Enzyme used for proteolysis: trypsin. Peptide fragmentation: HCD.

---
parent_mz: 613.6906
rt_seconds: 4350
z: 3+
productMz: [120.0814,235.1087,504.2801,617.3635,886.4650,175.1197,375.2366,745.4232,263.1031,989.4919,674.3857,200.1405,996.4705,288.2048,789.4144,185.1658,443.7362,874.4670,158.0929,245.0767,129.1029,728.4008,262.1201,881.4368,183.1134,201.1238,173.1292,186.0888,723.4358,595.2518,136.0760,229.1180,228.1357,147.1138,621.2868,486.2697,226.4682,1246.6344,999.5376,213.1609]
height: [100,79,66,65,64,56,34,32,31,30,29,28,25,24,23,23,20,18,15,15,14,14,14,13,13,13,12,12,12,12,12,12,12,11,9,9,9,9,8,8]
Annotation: nothing assigned
Ranked matches: no peptide assigned
Precursor neutral mass: 1838.050 Da